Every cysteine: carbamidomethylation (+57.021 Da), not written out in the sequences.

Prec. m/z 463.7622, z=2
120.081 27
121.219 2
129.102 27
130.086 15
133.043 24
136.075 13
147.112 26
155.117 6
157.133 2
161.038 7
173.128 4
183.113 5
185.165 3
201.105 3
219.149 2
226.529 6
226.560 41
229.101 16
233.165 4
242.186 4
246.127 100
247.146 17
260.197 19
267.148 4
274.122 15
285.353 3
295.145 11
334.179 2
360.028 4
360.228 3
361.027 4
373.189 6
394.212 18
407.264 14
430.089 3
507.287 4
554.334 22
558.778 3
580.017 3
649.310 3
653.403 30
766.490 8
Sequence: CLVFFLK
Posterior probability: 0.99
Error: +0.3 ppm
Share of listed intensity explained: 74%
Backbone bonds with an ion: 6 of 6
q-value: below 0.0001
Species: Fervidobacterium pennivorans
Observed mass: 925.510 Da
Peak identities: y(1) 147.112, y(2) 260.197, y(3) 407.264, y(4) 554.334, y(5) 653.403, y(6) 766.490, b(2) 274.122, b(3) 373.189, y(1)-H2O 129.102, y(1)-NH3 130.086, y(2)-H2O 242.186, b(5)-H2O 649.310, a(1) 133.043, a(2) 246.127, internal VF-CO 219.149, internal VF 247.146, internal FF-CO 267.148, internal FF 295.145, internal LVF 360.228, internal VFF 394.212, Imm-F 120.081

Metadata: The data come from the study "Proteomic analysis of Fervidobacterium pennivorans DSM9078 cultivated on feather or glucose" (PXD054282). The sample is from Fervidobacterium pennivorans DSM 9078. Enzyme: trypsin. Tandem mass spectra were obtained on Orbitrap Exploris 480.